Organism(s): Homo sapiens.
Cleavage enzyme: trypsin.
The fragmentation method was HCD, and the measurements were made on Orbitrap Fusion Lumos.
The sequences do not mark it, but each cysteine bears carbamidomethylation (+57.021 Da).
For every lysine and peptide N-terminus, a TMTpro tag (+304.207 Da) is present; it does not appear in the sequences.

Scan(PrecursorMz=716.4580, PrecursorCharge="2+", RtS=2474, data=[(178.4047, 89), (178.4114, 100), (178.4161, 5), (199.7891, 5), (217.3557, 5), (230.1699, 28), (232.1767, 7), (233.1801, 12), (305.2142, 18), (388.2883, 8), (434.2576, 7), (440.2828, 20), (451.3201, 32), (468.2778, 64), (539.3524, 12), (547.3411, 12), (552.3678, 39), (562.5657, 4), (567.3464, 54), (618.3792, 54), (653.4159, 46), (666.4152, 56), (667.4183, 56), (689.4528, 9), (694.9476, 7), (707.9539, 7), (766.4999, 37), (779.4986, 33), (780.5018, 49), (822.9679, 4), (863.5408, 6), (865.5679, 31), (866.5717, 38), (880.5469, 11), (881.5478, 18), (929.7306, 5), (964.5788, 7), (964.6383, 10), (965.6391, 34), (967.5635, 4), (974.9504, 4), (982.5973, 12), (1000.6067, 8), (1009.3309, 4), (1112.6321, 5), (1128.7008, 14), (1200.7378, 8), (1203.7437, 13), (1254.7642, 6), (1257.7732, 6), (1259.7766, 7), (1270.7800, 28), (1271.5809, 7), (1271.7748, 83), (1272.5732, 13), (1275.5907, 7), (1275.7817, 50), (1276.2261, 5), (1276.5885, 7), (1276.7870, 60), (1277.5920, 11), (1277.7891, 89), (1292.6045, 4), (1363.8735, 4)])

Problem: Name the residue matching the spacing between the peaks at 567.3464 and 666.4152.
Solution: They sit 99.0688 apart, and that matches valine (V) (residue mass 99.0684).

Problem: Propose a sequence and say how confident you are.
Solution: {"YVVLTTK": "almost certain, 99%"}

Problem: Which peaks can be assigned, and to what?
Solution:
m/z 451.3201: y1
m/z 552.3678: y2
m/z 653.4159: y3
m/z 766.4999: y4
m/z 865.5679: y5
m/z 964.6383: y6
m/z 468.2778: b1
m/z 567.3464: b2
m/z 666.4152: b3
m/z 779.4986: b4
m/z 880.5469: b5
m/z 440.2828: a1
m/z 539.3524: a2
m/z 305.2142: tag ion

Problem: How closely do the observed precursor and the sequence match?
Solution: The expected m/z is 716.4570, making the error +1.4 ppm.